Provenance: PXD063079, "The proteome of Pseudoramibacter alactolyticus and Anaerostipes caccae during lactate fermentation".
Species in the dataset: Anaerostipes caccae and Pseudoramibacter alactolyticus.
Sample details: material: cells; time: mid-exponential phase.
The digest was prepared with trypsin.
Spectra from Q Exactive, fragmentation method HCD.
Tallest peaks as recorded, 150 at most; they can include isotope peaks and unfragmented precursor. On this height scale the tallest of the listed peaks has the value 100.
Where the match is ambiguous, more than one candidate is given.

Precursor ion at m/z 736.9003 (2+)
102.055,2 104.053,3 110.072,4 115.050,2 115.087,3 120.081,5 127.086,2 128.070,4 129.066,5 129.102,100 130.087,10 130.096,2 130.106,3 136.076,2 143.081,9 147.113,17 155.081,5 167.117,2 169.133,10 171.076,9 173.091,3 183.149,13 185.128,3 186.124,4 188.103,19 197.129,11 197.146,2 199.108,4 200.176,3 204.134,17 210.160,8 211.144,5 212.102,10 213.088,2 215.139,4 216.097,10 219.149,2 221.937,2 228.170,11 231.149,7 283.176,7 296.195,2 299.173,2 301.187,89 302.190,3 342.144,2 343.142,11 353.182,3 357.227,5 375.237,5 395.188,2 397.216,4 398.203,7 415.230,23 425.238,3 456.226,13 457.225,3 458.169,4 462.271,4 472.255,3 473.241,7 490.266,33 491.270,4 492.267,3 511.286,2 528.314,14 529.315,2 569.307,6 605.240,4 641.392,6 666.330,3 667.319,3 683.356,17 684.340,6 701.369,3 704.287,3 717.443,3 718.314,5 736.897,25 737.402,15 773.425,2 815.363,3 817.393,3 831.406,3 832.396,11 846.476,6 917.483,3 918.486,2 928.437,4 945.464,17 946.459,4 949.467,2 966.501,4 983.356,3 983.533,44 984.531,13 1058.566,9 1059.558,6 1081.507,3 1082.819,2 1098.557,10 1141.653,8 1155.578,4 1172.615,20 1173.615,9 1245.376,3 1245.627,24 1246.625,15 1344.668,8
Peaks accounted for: immonium M 104.05, immonium F 120.08, internal-PG-CO 127.09, y1-H2O+ 129.10, y1-NH3+ 130.09, y1-H2O+ isotope 130.11, y1+ 147.11, internal-PG 155.08, y2-H2O+ 186.12, a2+ 200.18, y2+ 204.13, b2-H2O+ 210.16, b2-NH3+ 211.14, internal-PN 212.10, internal-DP 213.09, b2+ 228.17, y3-H2O+ 283.18, y3+ 301.19, y3+ isotope 302.19, internal-PNM 343.14, b3-H2O+ 357.23, b3+ 375.24, y4-H2O+ 397.22, y4-NH3+ 398.20, y4+ 415.23, internal-PNMI 456.23, internal-PNMI isotope 457.23, internal-DPNM 458.17, a4+ 462.27, b4-H2O+ 472.26, b8++ 473.24, b4+ 490.27, b4+ isotope 491.27, y9++ 492.27, y5-NH3+ 511.29, y5+ 528.31, y5+ isotope 529.32, b5-H2O+ 569.31, y6+ 641.39, b6-H2O+ 683.36, b6-NH3+ 684.34, prec++ 736.90, prec++ isotope 737.40, b7+ 832.40, y9-NH3+ 966.50, y9+ 983.53, y9+ isotope 984.53, b9+ 1058.57, y10+ 1098.56, b10-NH3+ 1155.58, b10+ 1172.62, b10+ isotope 1173.62, y11+ 1245.63, y11+ isotope 1246.63
Assignment: KVFDPNMILNPGK
Est. probability: 99%
Lower-ranked matches: none in contention
Mass error: +0.2 ppm | Intensity explained: 73% | Bond coverage: 9 of 12 | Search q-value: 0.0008 | From protein: Putative glycolate oxidase, subunit GlcD (HMP0721_1530, E6MHP5) | Location: 458-470 | Protein's organism: Pseudoramibacter alactolyticus | Precursor neutral mass: 1471.786 Da